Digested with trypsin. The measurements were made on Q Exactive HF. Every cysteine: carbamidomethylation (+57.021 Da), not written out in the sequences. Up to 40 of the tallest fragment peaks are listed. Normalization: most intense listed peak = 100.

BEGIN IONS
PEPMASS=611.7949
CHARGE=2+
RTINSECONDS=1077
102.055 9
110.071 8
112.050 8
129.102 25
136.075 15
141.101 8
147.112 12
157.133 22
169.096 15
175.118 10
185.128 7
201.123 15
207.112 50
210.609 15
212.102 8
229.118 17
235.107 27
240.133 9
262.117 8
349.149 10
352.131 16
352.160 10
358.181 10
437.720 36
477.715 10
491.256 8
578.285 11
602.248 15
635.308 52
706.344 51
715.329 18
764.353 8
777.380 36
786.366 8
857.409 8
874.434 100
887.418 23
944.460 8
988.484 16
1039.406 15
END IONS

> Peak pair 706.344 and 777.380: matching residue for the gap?
It works out to 71.036, which fits alanine (A) (residue mass 71.037).

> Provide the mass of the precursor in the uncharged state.
Result 1221.575 Da; calc: (m/z − 1.00728) × 2.

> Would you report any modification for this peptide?
No, there is none to report.

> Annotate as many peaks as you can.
{"y1 +R": 175.118, "y5": 491.256, "y6 +S": 578.285, "y7 +G": 635.308, "y8 +A": 706.344, "y9 +A": 777.380, "y10 +P": 874.434, "y10^2": 437.720, "y11 +N": 988.484, "b2 +SF": 235.107, "b3 +N": 349.149, "y10-NH3": 857.409, "a2": 207.112, "int PA-CO": 141.101, "int PA": 169.096, "int NP": 212.102, "int PAA": 240.133, "int FN": 262.117}

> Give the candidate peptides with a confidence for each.
SFNPAAGSSSAAR
Certainty: near certain

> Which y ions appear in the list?
y1, y5, y6, y7, y8, y9, y10 and y11.